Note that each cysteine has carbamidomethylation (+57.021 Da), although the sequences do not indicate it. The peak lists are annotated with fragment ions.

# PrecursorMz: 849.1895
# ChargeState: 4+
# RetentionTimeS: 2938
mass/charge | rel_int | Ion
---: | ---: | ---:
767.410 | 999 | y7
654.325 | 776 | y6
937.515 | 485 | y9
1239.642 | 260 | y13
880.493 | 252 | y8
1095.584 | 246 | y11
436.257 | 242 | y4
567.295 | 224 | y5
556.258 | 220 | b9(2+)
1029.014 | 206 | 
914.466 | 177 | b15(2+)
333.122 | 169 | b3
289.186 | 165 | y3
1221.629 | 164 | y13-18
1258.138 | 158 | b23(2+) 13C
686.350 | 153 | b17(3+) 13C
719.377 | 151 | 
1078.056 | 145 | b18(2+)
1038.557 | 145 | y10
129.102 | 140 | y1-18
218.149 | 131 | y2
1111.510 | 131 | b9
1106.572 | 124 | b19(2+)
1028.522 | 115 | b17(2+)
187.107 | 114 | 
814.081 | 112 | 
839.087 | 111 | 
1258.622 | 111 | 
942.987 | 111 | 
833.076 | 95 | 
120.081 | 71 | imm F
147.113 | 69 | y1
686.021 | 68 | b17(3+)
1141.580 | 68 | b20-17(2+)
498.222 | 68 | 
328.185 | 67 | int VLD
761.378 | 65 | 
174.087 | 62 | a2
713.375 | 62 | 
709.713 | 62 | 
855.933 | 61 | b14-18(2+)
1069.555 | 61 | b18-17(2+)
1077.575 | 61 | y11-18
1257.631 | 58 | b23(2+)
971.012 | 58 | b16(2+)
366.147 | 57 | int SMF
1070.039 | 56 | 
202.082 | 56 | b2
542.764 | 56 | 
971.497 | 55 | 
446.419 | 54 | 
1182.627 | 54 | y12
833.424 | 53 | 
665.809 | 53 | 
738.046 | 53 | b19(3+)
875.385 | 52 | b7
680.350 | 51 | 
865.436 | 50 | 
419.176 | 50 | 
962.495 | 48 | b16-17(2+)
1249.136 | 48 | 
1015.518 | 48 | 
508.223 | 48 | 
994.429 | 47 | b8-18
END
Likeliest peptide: NSMYHNKHVFKDKVVLDVGSGTGILSMFAAK, 99%
Calculated mass: 3392.7373 Da | Error: -2.5 ppm | Intensity explained: 78% | Backbone bonds with an ion: 20 of 30 | Precursor neutral mass: 3392.729 Da

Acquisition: organism=Homo sapiens. The peptides come from proteins digested with trypsin. Tandem mass spectra were obtained by HCD.